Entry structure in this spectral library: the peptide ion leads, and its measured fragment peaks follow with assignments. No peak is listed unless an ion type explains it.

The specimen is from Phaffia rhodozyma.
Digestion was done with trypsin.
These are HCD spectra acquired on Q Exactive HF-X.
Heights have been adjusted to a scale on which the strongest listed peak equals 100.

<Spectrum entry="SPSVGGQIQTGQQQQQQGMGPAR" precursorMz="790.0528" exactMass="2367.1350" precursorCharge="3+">
<mzs>157.0976 175.1188 185.0923 186.0870 243.1095 254.1133 257.1251 272.1250 287.1358 343.2118 353.1818 356.1935 385.1852 400.2303 531.2703 588.2916 595.2852 613.2924 716.3506 726.3795 813.3831 827.3885 844.4083 854.4351 972.4670 1083.5043 1100.5286 1228.5905</mzs>
<intensities>13 29 19 22 12 30 24 13 17 25 19 10 12 92 20 100 13 33 60 35 13 16 66 23 50 17 38 17</intensities>
<label>"a2" "y1" "b2" "internal GQ" "internal GGQ" "b3-H2O" "internal QQ" "b3" "internal QTG" "y3" "b4-H2O" "internal GGQI" "internal QQQ" "y4" "y5" "y6" "b7-H2O" "b7" "y7" "b8" "y15-NH3++" "y8-NH3" "y8" "b9" "y9" "y10-NH3" "y10" "y11"</label>
</Spectrum>
Estimated confidence: 99%

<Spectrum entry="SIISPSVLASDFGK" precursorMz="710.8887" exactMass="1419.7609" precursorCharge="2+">
<mzs>120.0809 129.1023 147.1126 157.0970 173.1283 185.0918 201.1232 204.1342 266.1494 284.1606 296.1960 314.2069 351.2023 383.2282 397.2437 401.2393 466.2295 510.7713 553.2607 554.2925 624.2975 737.3812 836.4500 923.4822 1020.5352 1107.5674 1220.6511</mzs>
<intensities>6 5 5 7 94 8 100 5 7 8 4 22 10 4 4 12 7 39 17 5 25 26 11 14 66 46 23</intensities>
<label>"immonium F" "y1-H2O" "y1" "internal SP-CO" "a2" "internal SP" "b2" "y2" "internal PSV-H2O" "internal PSV" "b3-H2O" "b3" "y3" "b4-H2O" "internal PSVL" "b4" "y4" "y10++" "y5" "y11++" "y6" "y7" "y8" "y9" "y10" "y11" "y12"</label>
</Spectrum>
Estimated confidence: 99%

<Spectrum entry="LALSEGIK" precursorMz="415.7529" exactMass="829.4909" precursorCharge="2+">
<mzs>129.1023 130.0861 147.1127 157.1336 171.1129 173.1284 185.1284 201.1233 274.1033 317.2180 387.1873 446.2599 533.2929 646.3770 717.4136</mzs>
<intensities>23 12 26 86 8 9 55 8 13 22 18 11 48 100 79</intensities>
<label>"y1-H2O" "y1-NH3" "y1" "a2" "internal GI" "internal LS-CO" "b2" "internal LS" "internal SEG" "y3" "internal LSEG" "y4" "y5" "y6" "y7"</label>
</Spectrum>
Estimated confidence: 99%

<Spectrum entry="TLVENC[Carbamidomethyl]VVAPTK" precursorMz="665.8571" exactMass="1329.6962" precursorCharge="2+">
<mzs>129.1021 133.0428 147.1127 187.1440 201.1229 215.1389 229.1183 248.1600 314.2067 345.2130 416.2497 515.3179 614.3857 774.4156 888.4605 1017.5036 1116.5706</mzs>
<intensities>11 6 10 100 9 77 14 6 12 45 32 16 10 11 20 44 33</intensities>
<label>"y1-H2O" "immonium C(cam)" "y1" "a2" "internal VE-CO" "b2" "internal VE" "y2" "b3" "y3" "y4" "y5" "y6" "y7" "y8" "y9" "y10"</label>
</Spectrum>
Estimated confidence: 99%